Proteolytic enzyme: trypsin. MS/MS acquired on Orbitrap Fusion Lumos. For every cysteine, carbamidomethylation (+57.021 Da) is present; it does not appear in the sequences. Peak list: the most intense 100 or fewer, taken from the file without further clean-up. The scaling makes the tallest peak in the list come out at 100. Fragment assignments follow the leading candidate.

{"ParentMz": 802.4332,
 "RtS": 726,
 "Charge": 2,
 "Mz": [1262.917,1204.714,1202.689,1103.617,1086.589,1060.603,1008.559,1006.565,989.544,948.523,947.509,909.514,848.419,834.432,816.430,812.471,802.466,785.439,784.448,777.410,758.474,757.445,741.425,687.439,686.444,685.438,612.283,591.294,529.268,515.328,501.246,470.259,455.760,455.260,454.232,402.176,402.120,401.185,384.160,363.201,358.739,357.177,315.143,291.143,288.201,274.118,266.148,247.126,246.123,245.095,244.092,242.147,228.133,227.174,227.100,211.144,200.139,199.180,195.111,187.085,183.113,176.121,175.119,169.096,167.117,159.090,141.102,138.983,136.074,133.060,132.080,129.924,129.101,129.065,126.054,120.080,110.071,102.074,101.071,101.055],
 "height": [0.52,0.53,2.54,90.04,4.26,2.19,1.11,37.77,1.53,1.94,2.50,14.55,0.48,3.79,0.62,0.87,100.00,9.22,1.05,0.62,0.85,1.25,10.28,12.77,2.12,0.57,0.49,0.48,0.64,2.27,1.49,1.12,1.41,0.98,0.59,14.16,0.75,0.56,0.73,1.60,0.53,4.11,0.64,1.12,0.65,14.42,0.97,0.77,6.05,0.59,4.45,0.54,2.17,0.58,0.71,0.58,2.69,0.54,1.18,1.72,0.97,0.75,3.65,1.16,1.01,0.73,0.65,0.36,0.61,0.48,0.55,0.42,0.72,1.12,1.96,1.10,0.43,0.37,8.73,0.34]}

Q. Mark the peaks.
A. 175.12 -> y1 +R; 288.20 -> y2 +I; 515.33 -> y4 +VQ; 741.43 -> y6 +PE; 909.51 -> y8 +PA; 455.26 -> y8(2+); 1006.57 -> y9 +P; 1103.62 -> y10 +P; 1202.69 -> y11 +V; 274.12 -> b2 +SW; 402.18 -> b3 +Q; 501.25 -> b4 +V; 989.54 -> y9-NH3; 1086.59 -> y10-NH3; 246.12 -> a2; 141.10 -> internal PA-CO; 167.12 -> internal PP-CO; 169.10 -> internal PA; 195.11 -> internal PP; 200.14 -> internal QV-CO; 227.10 -> internal PE; 228.13 -> internal QV; 242.15 -> internal QI; 266.15 -> internal PPA; 315.14 -> internal WQ; 357.18 -> internal EVQ; 363.20 -> internal PPPA; 454.23 -> internal PEVQ; 470.26 -> internal EVQI; 101.07 -> imm(Q); 159.09 -> imm(W); 102.07 -> imm(Q)+i; 176.12 -> y1+i; 247.13 -> a2+i

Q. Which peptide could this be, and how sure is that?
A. SWQVPPPAPEVQIR 0.99

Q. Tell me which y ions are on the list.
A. y1, y2, y4, y6, y8, y9, y10 and y11.

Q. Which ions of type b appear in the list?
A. b2, b3 and b4.

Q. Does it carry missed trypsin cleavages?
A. Count: 0.

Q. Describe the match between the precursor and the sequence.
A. The expected m/z is 802.4332, making the error 0.0 ppm.